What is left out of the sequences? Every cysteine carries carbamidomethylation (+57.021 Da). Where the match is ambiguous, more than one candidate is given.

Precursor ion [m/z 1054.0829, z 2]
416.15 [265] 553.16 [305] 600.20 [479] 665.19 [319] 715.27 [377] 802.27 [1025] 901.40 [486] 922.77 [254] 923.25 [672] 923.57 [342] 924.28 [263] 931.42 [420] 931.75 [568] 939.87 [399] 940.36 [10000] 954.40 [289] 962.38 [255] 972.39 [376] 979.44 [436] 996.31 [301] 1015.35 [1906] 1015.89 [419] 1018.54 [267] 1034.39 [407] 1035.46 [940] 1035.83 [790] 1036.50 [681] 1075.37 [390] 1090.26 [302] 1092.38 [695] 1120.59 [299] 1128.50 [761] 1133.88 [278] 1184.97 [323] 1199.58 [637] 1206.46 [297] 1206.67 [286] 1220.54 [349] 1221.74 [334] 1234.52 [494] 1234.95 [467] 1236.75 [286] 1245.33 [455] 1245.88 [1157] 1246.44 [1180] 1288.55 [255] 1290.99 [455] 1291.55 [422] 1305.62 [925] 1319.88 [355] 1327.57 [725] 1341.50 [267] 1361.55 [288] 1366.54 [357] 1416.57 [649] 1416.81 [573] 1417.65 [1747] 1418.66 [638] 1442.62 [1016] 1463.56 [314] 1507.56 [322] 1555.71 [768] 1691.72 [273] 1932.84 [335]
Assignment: LNPGGLLDQAINVSDALLQR (99%)
Modified residues: none; Explained intensity: 52%; Cleavages seen: 13 of 19; Measured neutral mass: 2106.151 Da; Residues the ladder does not order: L1-N2, P3-L6, A16-L17, L18-Q19
Fragment matches:
| m/z | ion |
|---|---|
| 416.15 | y3 |
| 665.19 | b7 |
| 715.27 | y6 |
| 802.27 | y7 |
| 901.40 | y8 |
| 940.36 | y18 2+ |
| 962.38 | b10-NH3 |
| 979.44 | b10 |
| 1015.35 | y9 |
| 1075.37 | b11-NH3 |
| 1092.38 | b11 |
| 1128.50 | y10 |
| 1199.58 | y11 |
| 1206.46 | b12 |
| 1288.55 | b13-NH3 |
| 1305.62 | b13 |
| 1327.57 | y12 |
| 1442.62 | y13 |
| 1507.56 | b15 |
| 1555.71 | y14 |
| 1691.72 | b17 |
| 1932.84 | b19 |

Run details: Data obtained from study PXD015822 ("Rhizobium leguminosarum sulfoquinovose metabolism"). Material from Rhizobium cf. leguminosarum was analysed. The sample: material: whole cell lysate; treatment: sulfoquinovose. The digestion used trypsin. Setup: LTQ Orbitrap Elite, CID. MS2 resolution: low (0.5 m/z tolerance).